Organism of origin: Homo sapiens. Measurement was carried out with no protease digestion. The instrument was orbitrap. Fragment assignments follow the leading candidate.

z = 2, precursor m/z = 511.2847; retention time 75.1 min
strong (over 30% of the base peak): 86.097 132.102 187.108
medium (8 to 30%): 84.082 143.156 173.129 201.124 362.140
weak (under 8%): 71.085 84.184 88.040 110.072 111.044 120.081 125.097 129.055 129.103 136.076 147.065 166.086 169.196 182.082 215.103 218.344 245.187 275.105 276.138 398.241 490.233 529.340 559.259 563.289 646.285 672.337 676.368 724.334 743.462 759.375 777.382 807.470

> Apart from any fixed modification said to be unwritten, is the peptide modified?
Yes, it has oxidation on M3.

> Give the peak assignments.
{"y1": 132.102, "y2": 245.187, "y7": 807.470, "b2": 215.103, "b3": 362.140, "b4": 490.233, "b7": 777.382, "b5-H2O": 559.259, "b6-H2O": 672.337, "b7-H2O": 759.375, "a1": 88.040, "a2": 187.108, "int SI-CO": 173.129, "int SI": 201.124, "int M(ox)K": 276.138, "K-NH3 immonium": 84.082, "L/I immonium": 86.097}

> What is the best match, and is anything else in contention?
DVM(ox)KSISLL (0.99)

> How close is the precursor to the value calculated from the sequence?
m/z calculated: 511.2835. Resulting error: +2.3 ppm.

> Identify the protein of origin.
Cleavage and polyadenylation specificity factor subunit 1 (CPSF1, Q10570), residues 1226 to 1234.

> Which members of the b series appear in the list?
b2, b3, b4 and b7.